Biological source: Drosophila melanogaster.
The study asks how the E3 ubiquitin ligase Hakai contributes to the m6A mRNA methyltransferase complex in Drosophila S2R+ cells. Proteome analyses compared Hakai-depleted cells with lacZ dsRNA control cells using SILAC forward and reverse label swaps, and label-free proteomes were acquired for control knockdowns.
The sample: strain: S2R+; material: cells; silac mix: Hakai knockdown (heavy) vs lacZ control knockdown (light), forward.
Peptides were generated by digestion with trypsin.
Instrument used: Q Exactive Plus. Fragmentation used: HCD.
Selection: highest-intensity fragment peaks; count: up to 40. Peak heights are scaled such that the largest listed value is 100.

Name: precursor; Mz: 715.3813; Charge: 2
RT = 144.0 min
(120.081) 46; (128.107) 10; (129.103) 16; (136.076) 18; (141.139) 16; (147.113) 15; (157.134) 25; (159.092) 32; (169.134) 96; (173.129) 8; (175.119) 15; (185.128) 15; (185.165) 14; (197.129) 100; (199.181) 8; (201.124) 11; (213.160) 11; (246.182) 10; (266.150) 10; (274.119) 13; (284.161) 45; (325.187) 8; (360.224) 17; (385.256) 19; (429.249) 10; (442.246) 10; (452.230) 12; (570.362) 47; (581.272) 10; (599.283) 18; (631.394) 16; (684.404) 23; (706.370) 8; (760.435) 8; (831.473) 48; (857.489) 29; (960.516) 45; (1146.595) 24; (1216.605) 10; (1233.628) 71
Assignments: {"Imm-F": 120.081, "y1-H2O": 129.103, "y1": 147.113, "Imm-W": 159.092, "a2": 169.134, "b2": 197.129, "y2": 246.182, "b3-H2O": 266.150, "internal SW": 274.119, "b3": 284.161, "internal NPL": 325.187, "y3": 360.224, "b4-H2O": 452.230, "y5": 570.362, "b5-H2O": 581.272, "b5": 599.283, "y6": 684.404, "precursor-H2O²⁺": 706.370, "y7": 831.473, "y8": 960.516, "y9": 1146.595, "y10-NH3": 1216.605, "y10": 1233.628}
Best hit: (+26)-VASWEFNPLNVK (fairly confident, 85%)
Modified residues: an acetaldehyde adduct on the N-terminus; Theoretical neutral mass: 1428.7402 Da; Mass error: +5.5 ppm; Matched intensity: 75%; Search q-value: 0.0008; Protein match: V-type proton ATPase catalytic subunit A isoform 2 (Vha68-2, Q27331); Residues: 128-139; Species: Drosophila melanogaster; Order not fixed by the main ion series: V1-A2, P8-L9